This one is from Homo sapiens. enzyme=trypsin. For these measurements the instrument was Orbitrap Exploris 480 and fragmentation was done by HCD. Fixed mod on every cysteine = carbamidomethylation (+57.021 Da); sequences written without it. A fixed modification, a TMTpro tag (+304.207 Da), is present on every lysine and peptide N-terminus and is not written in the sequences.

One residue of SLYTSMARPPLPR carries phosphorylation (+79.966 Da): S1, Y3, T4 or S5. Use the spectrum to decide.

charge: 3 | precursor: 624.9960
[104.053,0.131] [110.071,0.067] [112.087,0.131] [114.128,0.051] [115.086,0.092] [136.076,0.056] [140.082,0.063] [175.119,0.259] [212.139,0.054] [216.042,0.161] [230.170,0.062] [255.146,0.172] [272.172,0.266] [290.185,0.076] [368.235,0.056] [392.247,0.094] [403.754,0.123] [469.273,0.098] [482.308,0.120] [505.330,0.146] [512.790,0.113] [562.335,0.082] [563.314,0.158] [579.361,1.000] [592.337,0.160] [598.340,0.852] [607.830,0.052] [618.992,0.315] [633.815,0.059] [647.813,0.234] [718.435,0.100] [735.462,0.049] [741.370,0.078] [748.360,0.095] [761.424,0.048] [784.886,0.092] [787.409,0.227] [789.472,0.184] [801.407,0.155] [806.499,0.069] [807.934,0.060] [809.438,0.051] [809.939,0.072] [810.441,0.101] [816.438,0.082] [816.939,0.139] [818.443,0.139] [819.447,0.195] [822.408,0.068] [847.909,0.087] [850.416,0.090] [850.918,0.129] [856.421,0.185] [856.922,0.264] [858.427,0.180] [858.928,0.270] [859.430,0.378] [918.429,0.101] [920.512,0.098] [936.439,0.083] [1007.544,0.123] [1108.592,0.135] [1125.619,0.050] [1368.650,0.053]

Modified at Y3: SLY(+79.97)TSMARPPLPR. Evidence: y10^2 at 563.314, b3 at 748.360 and y10 at 1125.619. Fits Y3. Does not fit T4. Modification at Y3 explains b1 at 392.247, b2 at 505.330 and y12^2 at 741.370; modification at S1 does not. Y3, not S5, is consistent with y9^2 at 512.790, y10^2 at 563.314 and b3 at 748.360.

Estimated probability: 99%
Marked peaks:
| m/z | ion |
|---|---|
| 175.119 | y1 |
| 272.172 | y2 |
| 482.308 | y4 |
| 579.361 | y5 |
| 290.185 | y5^2 |
| 735.462 | y6 |
| 368.235 | y6^2 |
| 806.499 | y7 |
| 403.754 | y7^2 |
| 469.273 | y8^2 |
| 512.790 | y9^2 |
| 1125.619 | y10 |
| 563.314 | y10^2 |
| 1368.650 | y11 |
| 741.370 | y12^2 |
| 392.247 | b1 |
| 505.330 | b2 |
| 748.360 | b3 |
| 936.439 | b5 |
| 647.813 | b8^2 |
| 801.407 | b11^2 |
| 255.146 | y2-NH3 |
| 562.335 | y5-NH3 |
| 718.435 | y6-NH3 |
| 789.472 | y7-NH3 |
| 920.512 | y8-NH3 |
| 1007.544 | y9-NH3 |
| 1108.592 | y10-NH3 |
| 918.429 | b5-H2O |
| 592.337 | precursor-H3PO4^3 |
| 618.992 | precursor-H2O^3 |
| 104.053 | M immonium |
| 112.087 | R-NH3 immonium |
| 136.076 | Y immonium |
| 216.042 | Y(ph) immonium |